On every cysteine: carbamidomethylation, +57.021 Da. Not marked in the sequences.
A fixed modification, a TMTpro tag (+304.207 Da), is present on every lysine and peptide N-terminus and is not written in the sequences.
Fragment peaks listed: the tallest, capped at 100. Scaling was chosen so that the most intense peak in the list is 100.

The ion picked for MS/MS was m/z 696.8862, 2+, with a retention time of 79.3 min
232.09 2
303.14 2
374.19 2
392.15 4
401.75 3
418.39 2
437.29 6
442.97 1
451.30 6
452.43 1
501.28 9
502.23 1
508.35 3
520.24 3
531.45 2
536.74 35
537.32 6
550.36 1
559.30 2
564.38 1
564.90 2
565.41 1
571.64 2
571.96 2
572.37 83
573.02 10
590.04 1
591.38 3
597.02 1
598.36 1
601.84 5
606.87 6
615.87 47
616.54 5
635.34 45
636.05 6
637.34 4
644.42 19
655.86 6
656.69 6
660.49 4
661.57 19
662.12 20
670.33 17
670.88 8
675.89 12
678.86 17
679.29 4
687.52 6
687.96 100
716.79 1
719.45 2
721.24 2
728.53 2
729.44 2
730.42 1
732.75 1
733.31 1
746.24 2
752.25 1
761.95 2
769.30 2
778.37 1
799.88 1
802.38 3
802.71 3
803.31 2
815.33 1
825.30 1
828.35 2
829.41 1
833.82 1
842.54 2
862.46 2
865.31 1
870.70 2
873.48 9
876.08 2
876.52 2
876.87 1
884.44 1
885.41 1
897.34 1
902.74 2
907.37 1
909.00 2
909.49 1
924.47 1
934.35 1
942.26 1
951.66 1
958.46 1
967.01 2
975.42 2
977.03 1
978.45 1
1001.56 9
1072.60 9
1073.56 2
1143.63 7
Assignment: LIEAAAQAASGS
Confidence: secure, 99%
Modified residues: only the fixed ones | Elemental formula: C53[13C]7H102N14[15N]2O21 | Theoretical neutral mass: 1391.7581 Da | Mass error: -0.2 ppm | Protein match: Polymerase nucleotidyl transferase domain-containing protein (KY5_1927c, A0A291Q626) | Location: 251-262 | Taxon: Streptomyces formicae | Observed mass: 1391.758 Da | Residues the ladder does not order: L1-I2, S10-S12
Peak identities:
ion	m/z
y5	392.15
y6	520.24
y7	591.38
y8	662.12
b2	531.45
b3	660.49
b5	802.38
b6	873.48
b7	1001.56
b8	1072.60
b9	1143.63
y4-H2O	303.14
y5-H2O	374.19
precursor-H2O 2+	687.96
b8 isotope	1073.56

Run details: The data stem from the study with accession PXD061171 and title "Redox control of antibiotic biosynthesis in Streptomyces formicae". The sample originates from Streptomyces formicae. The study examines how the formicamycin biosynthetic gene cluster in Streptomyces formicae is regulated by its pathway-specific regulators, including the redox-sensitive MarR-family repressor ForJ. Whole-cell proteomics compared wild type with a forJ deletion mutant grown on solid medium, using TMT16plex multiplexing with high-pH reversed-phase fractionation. The sample: material: whole-cell biomass; medium: SFM agar; time: 5 days growth. The proteins had been digested by trypsin. Measured on Orbitrap Eclipse (CID). Fragments were measured at unit resolution, so match them within 0.5 m/z.